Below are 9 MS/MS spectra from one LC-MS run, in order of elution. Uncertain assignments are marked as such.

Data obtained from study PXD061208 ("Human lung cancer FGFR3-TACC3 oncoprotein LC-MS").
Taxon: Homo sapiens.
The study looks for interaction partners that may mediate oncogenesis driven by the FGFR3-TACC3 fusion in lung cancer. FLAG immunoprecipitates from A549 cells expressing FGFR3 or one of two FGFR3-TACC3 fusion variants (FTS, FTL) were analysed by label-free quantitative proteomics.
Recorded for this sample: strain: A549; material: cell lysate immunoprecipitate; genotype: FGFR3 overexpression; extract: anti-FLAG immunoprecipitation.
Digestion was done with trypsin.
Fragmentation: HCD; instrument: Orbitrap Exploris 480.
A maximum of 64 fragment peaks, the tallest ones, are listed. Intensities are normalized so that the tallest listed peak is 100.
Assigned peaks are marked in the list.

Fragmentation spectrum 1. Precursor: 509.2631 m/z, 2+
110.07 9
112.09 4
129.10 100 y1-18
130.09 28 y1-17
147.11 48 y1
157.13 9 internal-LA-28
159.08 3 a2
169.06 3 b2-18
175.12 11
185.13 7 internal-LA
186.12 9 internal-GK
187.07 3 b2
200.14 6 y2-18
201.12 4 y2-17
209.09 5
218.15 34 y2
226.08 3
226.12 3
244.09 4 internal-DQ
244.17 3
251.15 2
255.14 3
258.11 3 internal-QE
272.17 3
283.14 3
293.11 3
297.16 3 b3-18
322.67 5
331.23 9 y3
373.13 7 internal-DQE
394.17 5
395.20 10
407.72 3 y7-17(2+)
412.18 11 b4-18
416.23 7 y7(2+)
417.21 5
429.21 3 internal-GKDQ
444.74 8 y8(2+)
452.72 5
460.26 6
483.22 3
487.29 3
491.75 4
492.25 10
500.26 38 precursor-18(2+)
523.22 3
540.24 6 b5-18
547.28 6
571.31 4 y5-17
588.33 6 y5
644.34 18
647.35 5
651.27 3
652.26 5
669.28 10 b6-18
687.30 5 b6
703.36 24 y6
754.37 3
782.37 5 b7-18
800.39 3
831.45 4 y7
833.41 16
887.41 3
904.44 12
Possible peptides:
1. EGKDQELAK, probability 99%
From protein: Nuclear mitotic apparatus protein 1 (NUMA1, Q14980); Species: Homo sapiens; Order not fixed by the main ion series: Q5-E6

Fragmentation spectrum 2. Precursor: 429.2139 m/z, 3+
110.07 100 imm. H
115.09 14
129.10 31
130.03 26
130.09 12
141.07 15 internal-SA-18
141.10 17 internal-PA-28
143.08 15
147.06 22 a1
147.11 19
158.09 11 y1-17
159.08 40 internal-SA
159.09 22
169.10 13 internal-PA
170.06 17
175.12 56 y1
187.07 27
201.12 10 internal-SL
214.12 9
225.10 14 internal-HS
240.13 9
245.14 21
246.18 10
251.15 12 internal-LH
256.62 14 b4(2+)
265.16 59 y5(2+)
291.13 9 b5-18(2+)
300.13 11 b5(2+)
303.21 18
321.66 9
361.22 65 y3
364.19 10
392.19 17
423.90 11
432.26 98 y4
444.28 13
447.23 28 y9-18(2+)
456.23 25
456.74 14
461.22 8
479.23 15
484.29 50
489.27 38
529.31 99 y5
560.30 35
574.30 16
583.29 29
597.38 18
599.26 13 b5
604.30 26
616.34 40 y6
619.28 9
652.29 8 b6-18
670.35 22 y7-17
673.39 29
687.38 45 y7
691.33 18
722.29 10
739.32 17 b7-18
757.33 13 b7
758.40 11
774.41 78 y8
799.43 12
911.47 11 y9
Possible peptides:
1. C[+71.0371]SLHSASPASVR, probability 90%
From protein: NHS-like protein 3 (NHSL3, Q9P206); Species: Homo sapiens

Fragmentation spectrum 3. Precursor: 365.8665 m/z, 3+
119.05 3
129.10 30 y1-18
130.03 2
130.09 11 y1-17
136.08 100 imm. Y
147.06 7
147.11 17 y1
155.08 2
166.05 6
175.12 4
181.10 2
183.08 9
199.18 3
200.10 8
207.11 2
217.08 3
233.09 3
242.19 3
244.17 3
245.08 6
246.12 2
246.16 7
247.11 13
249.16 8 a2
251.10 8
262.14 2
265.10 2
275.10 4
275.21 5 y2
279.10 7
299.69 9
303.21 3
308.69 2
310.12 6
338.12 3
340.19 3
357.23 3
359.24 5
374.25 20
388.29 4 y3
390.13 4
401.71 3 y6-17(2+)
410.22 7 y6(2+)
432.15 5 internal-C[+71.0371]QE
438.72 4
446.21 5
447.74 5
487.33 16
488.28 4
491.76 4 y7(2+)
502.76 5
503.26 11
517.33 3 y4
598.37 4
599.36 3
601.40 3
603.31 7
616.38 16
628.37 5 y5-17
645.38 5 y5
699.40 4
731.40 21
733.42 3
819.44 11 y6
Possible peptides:
1. LYC[+71.0371]QELKK, probability 90%
From protein: Guanine nucleotide-binding protein-like 3 (GNL3, Q9BVP2); Species: Homo sapiens
Likely interfering peptide: AQYDELARK, charge 3, m/z 365.19; its peaks: 200.10 is b2 | 303.21 is y2 | 374.25 is y3 | 487.33 is y4 | 616.38 is y5 | 731.40 is y6

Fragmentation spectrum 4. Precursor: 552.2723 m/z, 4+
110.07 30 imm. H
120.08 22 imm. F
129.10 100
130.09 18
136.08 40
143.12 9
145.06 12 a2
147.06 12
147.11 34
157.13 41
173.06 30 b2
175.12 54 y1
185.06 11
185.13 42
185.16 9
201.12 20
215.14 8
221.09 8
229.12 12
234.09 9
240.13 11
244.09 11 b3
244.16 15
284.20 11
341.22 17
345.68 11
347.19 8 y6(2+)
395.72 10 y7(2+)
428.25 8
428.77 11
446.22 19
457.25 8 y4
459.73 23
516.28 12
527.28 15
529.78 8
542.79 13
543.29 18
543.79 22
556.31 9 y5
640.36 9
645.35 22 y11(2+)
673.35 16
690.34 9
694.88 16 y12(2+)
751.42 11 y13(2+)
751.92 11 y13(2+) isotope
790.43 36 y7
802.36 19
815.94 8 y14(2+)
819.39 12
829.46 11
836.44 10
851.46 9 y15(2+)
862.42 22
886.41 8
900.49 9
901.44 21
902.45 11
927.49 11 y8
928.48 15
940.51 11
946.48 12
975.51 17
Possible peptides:
1. DGASC[+71.0371]AELVSFKHPHVANPR, probability 90%
From protein: PCI domain-containing protein 2 (PCID2, Q5JVF3); Species: Homo sapiens

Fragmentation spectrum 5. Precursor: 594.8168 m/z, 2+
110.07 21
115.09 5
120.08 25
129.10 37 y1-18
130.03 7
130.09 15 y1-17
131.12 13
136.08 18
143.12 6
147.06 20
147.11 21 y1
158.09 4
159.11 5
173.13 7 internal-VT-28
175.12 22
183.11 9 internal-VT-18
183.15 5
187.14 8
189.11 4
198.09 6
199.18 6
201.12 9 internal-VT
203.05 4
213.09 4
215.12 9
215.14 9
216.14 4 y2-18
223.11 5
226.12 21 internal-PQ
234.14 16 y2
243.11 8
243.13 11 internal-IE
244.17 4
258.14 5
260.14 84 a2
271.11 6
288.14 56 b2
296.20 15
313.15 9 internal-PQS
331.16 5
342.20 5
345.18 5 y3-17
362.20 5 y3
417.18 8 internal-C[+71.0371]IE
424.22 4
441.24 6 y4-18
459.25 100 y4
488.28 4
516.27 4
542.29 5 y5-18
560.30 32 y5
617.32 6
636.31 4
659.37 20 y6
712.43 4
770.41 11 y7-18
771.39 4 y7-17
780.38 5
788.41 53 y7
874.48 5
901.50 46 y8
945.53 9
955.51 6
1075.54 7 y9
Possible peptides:
1. LC[+71.0371]IEVTPQSK, probability 90%
From protein: ATP-binding cassette sub-family E member 1 (ABCE1, P61221); Species: Homo sapiens

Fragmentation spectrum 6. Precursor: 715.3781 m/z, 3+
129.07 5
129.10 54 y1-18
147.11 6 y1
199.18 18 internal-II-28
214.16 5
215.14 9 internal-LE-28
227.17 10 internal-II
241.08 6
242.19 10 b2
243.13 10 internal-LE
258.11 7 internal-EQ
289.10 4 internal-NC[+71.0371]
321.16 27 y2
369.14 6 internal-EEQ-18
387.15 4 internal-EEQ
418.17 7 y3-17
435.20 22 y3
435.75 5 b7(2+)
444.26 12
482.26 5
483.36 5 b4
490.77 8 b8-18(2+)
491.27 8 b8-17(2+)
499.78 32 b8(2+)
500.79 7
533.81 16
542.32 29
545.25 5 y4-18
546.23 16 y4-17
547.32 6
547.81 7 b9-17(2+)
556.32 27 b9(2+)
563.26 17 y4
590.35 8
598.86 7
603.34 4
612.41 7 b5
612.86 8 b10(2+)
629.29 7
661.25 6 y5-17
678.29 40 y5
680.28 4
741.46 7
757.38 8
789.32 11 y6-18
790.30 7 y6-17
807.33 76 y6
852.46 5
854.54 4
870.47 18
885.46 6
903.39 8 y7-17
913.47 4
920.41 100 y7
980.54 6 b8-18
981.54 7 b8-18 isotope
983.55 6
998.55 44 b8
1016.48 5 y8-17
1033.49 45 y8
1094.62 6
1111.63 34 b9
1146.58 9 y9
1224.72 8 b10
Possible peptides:
1. LKKLEEEQIILEDQNC[+71.0371]K, probability 90%
From protein: Myosin-9 (MYH9, P35579); Species: Homo sapiens

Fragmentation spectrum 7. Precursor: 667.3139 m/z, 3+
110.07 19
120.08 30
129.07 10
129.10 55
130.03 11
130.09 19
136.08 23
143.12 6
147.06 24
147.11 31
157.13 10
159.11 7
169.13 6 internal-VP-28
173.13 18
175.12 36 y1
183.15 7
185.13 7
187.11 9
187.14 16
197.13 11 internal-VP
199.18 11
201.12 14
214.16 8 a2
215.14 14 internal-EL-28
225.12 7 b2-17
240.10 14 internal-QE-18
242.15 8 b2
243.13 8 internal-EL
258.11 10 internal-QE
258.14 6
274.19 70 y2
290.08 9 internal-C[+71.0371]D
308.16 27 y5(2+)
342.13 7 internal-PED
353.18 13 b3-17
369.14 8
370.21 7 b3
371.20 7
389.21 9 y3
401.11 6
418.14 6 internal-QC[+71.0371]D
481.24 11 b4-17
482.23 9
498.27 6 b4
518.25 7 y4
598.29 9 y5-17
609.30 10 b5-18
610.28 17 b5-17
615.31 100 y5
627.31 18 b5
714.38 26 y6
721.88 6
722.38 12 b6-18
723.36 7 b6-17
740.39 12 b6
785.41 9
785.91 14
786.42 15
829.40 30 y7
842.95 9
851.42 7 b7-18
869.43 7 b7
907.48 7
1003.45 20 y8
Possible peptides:
1. QIQQELEQC[+71.0371]DVPEDVR, probability 90%
From protein: RNA-binding protein NOB1 (NOB1, Q9ULX3); Species: Homo sapiens

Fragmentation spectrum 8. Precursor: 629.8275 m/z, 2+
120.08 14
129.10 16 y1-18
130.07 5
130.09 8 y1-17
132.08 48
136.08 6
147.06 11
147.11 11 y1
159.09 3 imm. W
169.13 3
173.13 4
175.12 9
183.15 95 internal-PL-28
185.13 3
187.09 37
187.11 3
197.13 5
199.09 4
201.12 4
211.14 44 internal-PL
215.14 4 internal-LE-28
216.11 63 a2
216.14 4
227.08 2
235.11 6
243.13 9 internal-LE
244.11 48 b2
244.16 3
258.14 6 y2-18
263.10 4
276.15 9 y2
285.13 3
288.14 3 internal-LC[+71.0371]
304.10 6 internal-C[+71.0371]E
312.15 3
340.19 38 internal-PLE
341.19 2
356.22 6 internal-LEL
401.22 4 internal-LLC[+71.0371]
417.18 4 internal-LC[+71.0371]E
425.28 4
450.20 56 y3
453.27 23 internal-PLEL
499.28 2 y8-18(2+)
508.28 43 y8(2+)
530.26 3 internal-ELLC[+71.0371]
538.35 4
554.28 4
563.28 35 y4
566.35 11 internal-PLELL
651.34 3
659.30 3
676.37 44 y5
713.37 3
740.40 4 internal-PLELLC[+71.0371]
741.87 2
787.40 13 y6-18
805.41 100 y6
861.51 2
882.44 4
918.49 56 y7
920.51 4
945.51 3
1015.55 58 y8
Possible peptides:
1. GWPLELLC[+71.0371]EK, probability 70%
2. GWPLELIC[+71.0371]EK, probability 20%
The I/L forms fit the peaks equally well.

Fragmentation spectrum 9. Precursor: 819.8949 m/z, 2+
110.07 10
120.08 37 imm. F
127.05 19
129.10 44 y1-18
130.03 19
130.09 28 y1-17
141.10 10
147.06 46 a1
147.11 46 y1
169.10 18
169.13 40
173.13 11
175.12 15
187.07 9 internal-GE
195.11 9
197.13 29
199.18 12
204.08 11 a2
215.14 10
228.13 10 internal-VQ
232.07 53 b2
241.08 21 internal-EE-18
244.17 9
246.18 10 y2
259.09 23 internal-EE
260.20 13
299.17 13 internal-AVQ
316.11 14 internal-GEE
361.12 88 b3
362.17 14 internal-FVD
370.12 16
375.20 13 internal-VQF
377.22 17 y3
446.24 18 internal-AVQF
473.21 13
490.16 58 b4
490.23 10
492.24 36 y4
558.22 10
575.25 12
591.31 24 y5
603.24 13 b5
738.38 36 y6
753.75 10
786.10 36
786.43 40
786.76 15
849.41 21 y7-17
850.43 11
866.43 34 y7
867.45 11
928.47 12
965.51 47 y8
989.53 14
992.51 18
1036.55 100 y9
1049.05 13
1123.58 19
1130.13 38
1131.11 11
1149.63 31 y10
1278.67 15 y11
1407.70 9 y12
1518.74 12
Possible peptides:
1. C[+71.0371]GEEIAVQFVDMVK, probability 90%
From protein: D-3-phosphoglycerate dehydrogenase (PHGDH, O43175); Species: Homo sapiens